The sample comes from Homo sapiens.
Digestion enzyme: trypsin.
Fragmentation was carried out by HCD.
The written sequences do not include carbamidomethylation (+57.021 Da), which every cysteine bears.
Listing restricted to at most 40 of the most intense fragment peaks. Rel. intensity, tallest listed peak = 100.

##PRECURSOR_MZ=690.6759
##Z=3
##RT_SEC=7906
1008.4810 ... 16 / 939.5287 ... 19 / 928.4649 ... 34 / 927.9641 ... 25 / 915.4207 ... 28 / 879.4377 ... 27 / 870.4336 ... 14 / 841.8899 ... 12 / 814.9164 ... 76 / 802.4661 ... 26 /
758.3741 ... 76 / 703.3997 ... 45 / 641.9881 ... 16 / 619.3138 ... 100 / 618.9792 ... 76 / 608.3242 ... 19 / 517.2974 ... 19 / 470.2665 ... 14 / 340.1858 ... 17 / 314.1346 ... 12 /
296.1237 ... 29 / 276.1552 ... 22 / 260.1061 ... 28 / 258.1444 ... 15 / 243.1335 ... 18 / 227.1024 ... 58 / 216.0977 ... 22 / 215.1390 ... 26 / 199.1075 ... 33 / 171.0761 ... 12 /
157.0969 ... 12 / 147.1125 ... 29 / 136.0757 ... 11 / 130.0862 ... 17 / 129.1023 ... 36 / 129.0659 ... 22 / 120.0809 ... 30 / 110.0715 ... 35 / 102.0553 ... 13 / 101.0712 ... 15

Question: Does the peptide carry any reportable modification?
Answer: No, none.

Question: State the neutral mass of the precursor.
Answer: It comes to 2069.006 Da, via (m/z − 1.00728) × 3.

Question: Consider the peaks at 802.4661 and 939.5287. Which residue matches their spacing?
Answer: The gap amounts to 137.0626; the matching residue is histidine (H) at residue mass 137.0589.

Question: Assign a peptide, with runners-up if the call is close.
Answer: AGSPELGQDFEHVSVLQEK, 0.99

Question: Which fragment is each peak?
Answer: 101.0712: a2, 102.0553: immonium E, 110.0715: immonium H, 120.0809: immonium F, 129.0659: b2, 129.1023: y1-H2O, 130.0862: y1-NH3, 147.1125: y1, 199.1075: int PE-CO, 215.1390: int EL-CO, 216.0977: b3, 227.1024: int PE, 243.1335: int EL, 258.1444: y2-H2O, 276.1552: y2, 296.1237: int SPE-H2O, 314.1346: int SPE, 340.1858: int PEL, 470.2665: y8++, 517.2974: y4, 608.3242: y10++, 618.9792: y16+++, 619.3138: y16+++ isotope, 703.3997: y6, 758.3741: y13++, 802.4661: y7, 814.9164: y14++, 870.4336: y15-H2O++, 879.4377: y15++, 927.9641: y16++, 928.4649: y16++ isotope, 939.5287: y8